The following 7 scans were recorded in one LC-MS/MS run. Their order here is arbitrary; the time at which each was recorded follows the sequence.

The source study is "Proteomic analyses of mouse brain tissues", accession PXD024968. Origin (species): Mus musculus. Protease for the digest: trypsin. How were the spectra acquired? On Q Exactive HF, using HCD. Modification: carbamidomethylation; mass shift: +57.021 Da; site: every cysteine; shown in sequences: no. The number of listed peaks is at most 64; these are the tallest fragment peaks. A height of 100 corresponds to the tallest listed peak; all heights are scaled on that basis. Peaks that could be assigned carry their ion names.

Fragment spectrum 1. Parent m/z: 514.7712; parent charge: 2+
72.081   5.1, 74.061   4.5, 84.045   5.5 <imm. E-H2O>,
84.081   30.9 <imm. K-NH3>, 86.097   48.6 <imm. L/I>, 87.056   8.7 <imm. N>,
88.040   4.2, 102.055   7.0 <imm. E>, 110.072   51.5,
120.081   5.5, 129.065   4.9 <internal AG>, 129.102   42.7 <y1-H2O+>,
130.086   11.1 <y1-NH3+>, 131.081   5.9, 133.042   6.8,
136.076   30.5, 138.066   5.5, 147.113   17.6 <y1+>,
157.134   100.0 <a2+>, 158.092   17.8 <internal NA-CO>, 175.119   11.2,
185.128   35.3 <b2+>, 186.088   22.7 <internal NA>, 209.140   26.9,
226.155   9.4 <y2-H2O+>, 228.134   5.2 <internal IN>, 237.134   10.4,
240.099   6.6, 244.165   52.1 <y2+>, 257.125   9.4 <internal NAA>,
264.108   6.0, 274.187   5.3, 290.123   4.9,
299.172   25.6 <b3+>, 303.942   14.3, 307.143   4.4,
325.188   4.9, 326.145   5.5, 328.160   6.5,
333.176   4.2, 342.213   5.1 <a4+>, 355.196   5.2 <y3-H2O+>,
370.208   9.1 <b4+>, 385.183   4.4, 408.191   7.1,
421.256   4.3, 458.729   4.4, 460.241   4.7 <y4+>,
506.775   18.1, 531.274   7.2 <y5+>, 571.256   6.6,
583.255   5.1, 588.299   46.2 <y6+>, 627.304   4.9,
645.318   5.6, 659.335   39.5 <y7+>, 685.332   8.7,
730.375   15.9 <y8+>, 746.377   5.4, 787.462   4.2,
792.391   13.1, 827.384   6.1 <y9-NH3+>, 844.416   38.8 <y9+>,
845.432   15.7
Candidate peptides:
1) AINAAGASEPK (confident, 99%)
Recorded at 16.0 min

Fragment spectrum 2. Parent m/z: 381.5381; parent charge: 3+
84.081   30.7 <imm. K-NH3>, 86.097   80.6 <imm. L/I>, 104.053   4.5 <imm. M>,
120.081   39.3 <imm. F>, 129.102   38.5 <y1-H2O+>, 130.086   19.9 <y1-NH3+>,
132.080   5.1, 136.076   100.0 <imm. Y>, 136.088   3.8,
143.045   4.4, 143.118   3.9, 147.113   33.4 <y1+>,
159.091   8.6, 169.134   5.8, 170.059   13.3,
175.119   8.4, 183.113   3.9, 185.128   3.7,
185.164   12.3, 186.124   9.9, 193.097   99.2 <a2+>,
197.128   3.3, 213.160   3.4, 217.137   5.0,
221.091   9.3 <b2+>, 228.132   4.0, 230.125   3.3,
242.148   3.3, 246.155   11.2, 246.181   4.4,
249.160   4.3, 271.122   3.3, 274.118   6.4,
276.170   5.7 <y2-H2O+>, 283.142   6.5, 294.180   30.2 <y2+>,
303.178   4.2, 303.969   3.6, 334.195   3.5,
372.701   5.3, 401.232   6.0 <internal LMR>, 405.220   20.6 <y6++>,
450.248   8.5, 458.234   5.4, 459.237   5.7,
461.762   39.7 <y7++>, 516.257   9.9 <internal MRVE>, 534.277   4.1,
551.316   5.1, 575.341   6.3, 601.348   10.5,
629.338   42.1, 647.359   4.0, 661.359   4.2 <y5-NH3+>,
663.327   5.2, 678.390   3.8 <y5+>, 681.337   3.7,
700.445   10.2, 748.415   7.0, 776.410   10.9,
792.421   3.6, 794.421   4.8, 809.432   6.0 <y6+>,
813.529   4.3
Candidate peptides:
1) GYLMRVEFK (confident, 99%)
Recorded at 44.2 min

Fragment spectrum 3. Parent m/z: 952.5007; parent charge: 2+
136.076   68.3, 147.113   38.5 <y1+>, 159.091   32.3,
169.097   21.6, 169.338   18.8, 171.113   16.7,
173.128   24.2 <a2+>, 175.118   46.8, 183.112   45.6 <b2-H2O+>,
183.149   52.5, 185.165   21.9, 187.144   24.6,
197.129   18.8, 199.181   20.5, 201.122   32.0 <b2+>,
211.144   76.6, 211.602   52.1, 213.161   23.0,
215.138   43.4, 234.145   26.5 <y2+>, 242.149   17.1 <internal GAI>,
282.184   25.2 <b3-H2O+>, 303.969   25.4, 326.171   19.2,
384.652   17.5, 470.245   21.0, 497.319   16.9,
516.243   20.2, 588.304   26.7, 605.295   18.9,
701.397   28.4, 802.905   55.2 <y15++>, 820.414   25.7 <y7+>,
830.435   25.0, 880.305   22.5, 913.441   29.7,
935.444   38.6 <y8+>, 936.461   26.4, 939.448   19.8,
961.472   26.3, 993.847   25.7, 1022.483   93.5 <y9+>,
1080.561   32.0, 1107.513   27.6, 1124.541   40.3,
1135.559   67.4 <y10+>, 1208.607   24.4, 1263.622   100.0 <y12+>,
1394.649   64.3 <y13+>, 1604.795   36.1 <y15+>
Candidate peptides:
1) VTVPLMGAISDLCEALSK (confident, 99%)
Recorded at 88.0 min

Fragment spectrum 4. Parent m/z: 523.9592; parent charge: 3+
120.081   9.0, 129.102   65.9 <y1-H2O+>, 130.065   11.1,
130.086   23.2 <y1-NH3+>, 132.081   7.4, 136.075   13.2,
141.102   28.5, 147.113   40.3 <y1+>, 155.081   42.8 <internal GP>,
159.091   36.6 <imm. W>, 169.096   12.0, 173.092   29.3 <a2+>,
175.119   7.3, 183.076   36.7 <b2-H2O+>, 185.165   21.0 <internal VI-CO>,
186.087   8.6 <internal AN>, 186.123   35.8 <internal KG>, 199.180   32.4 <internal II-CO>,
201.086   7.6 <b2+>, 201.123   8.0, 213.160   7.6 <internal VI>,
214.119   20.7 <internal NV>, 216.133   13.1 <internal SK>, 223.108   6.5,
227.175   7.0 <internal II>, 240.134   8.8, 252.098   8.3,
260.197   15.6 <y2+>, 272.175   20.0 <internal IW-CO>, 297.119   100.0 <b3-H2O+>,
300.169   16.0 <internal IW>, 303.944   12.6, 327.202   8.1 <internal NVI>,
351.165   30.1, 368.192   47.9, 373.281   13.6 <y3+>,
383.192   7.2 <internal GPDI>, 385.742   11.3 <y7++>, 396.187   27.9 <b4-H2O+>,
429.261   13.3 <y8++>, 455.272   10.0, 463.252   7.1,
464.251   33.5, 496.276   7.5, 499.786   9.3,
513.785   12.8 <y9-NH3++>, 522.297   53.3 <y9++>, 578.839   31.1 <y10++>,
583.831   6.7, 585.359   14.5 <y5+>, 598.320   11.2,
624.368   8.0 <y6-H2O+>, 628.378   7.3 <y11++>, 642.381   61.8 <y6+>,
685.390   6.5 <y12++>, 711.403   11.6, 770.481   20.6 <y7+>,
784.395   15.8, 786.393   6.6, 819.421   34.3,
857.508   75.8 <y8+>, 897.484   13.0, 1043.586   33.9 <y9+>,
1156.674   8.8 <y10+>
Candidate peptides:
1) EANVIWSKGPDIIK (confident, 99%)
Recorded at 52.6 min

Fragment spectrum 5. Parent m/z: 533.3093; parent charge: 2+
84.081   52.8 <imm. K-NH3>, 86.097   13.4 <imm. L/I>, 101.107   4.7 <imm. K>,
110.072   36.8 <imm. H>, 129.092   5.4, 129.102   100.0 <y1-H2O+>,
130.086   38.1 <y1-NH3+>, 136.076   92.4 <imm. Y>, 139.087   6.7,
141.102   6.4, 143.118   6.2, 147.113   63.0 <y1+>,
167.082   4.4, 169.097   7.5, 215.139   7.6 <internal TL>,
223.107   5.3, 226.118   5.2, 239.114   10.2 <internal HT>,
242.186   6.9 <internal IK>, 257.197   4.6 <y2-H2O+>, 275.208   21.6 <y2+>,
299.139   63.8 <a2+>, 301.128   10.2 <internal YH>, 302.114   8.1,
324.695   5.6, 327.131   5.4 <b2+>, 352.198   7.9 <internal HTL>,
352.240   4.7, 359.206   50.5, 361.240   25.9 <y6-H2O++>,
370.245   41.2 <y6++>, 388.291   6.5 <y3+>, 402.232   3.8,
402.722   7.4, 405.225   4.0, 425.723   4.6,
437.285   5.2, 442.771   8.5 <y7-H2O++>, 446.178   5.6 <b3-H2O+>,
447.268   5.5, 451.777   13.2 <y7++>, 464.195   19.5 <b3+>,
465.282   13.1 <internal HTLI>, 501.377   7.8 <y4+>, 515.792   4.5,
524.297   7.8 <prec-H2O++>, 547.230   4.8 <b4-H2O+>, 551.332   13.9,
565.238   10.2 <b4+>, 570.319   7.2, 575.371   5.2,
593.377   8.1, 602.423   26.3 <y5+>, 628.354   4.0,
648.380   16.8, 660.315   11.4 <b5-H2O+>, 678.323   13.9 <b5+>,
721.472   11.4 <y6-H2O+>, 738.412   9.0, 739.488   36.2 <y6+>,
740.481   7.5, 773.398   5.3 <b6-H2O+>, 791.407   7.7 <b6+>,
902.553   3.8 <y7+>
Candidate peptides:
1) YYHTLIKK (confident, 99%)
Recorded at 15.1 min

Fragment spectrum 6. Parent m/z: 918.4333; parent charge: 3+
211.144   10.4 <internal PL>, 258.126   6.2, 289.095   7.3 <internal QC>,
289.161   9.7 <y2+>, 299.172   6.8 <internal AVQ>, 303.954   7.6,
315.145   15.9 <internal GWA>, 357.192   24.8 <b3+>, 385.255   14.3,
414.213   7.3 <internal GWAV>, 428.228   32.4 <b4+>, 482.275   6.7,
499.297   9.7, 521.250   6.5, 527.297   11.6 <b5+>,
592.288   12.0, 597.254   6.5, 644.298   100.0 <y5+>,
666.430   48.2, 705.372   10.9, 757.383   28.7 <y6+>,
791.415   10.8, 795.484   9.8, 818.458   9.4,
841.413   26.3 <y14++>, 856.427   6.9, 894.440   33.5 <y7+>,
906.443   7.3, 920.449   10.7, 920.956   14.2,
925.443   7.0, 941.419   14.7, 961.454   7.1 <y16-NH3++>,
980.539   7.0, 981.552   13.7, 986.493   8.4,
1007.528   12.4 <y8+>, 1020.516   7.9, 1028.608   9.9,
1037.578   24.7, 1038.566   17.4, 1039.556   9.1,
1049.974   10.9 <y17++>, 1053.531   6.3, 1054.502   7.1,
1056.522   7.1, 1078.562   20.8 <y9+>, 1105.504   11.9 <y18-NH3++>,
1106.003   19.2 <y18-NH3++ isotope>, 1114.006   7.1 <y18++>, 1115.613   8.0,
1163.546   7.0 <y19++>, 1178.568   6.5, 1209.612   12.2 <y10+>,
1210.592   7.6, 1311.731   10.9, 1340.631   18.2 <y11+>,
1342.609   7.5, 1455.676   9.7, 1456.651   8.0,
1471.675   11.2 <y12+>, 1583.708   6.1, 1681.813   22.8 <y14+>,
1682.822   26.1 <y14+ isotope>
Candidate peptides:
1) LGWAVQCQEPLMMMALHIPEENR (probable, 90%)
Recorded at 81.0 min

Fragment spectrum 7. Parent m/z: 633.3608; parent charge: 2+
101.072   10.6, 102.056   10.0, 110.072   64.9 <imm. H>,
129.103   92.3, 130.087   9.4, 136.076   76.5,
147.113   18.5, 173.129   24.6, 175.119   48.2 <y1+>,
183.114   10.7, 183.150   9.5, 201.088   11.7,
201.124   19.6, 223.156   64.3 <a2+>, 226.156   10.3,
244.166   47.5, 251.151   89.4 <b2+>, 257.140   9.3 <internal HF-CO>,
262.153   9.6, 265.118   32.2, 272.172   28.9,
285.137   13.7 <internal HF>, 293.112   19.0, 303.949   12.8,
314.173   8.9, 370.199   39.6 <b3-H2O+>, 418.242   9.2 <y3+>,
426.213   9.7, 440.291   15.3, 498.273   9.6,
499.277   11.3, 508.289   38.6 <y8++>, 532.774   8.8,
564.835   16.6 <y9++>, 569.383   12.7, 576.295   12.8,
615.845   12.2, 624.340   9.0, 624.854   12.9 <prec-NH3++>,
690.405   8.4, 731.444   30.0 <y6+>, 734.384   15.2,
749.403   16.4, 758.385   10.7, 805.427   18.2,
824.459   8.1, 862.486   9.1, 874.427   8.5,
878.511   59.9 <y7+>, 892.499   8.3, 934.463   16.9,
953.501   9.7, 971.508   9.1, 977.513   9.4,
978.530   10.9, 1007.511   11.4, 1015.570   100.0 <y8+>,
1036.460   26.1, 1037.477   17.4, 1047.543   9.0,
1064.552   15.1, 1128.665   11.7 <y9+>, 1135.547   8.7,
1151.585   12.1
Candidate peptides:
1) HLHFTLVKDR (confident, 99%)
Recorded at 24.7 min